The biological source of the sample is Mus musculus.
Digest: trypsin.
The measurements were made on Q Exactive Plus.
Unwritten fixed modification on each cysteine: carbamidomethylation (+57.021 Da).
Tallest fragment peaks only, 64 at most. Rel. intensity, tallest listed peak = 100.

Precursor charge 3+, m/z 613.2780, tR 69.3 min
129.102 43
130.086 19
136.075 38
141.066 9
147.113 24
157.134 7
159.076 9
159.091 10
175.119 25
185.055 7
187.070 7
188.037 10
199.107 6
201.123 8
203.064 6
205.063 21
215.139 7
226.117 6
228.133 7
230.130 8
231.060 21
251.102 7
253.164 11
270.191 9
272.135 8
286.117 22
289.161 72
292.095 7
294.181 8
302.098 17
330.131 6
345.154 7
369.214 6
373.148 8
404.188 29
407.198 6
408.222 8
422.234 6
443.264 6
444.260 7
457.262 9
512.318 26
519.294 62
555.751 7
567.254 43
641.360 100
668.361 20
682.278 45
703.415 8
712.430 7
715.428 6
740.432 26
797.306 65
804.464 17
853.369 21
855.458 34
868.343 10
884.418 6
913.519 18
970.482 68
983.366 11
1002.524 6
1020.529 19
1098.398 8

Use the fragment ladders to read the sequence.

The precursor ion at m/z 613.2780 carries charge 3+, so its neutral mass is 1836.812 Da.

Series: y; read from: C-terminus; start: water plus a proton (19.018):
y1 175.119: +156.101 = R
y2 289.161: +114.042 = N
y3 404.188: +115.027 = D
y4 567.254: +163.066 = Y
y5 682.278: +115.024 = D
y6 797.306: +115.028 = D
y7 868.343: +71.037 = A
y8 983.366: +115.023 = D
y9 1098.398: +115.032 = D
Last y ion to whole peptide (MH+): 739.42 = an unread stretch

b ladder (N-terminus first), start = proton (1.007):
b2 270.191: +269.184 = possibly L/I + R (order not shown)
b4 512.318: +242.127 = possibly E + L/I, or K + N (order not shown)
b5 641.360: +129.042 = E
b6 740.432: +99.072 = V
b7 855.458: +115.026 = D
b8 970.482: +115.024 = D

Putting the steps together: [269.184 Da][242.127 Da]EVDDADDYDNR. This is not a full sequence.

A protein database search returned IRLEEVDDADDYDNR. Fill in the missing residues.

The gap of 269.184 is IR, calculated 269.185.
The gap of 242.127 is LE, calculated 242.127.
The whole peptide comes to 1836.813 Da, against 1836.812 measured.

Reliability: secure
Marked peaks: 136.075 Y immonium, 159.076 int(DA-CO), 175.119 y1, 187.070 int(DA), 203.064 int(DD-CO), 231.060 int(DD), 253.164 b2-NH3, 270.191 b2, 272.135 y2-NH3, 289.161 y2, 302.098 int(DDA), 330.131 int(VDD), 404.188 y3, 512.318 b4, 567.254 y4, 641.360 b5, 682.278 y5, 712.430 a6, 740.432 b6, 797.306 y6, 855.458 b7, 868.343 y7, 970.482 b8, 983.366 y8, 1098.398 y9